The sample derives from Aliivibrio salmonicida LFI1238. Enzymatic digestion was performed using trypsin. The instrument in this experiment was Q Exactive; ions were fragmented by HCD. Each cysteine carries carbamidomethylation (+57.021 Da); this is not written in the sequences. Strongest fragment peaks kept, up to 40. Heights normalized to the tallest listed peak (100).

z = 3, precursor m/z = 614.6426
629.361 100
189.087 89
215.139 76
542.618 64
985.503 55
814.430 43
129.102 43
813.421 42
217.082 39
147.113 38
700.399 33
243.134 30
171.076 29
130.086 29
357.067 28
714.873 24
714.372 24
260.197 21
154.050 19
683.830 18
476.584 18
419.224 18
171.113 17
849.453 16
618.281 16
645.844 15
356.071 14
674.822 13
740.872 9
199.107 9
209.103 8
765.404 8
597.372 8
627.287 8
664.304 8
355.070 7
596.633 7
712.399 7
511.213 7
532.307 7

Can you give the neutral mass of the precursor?
A neutral mass of 1840.906 Da follows from (m/z − 1.00728) × 3.

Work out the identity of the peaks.
147.113: y(1) +K; 260.197: y(2) +L; 597.372: y(5) +HSL; 712.399: y(6) +D; 849.453: y(7) +H; 645.844: y(11)²⁺; 714.372: y(12)²⁺ +H; 813.421: y(14)²⁺ +PT; 542.618: y(14)³⁺; 217.082: b(2) +SE; 129.102: y(1)-H2O; 130.086: y(1)-NH3; 189.087: a(2); 664.304: int PTHAQE; 714.873: y(12)²⁺ iso1

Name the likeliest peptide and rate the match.
1. SEPTHAQELHDHSLLK (very high)
Apparently also in the isolation window: LEGNNAPLGSQK (2+), giving 243.134: b(2); 419.224: y(4); 532.307: y(5); 629.361: y(6); 700.399: y(7); 985.503: y(10)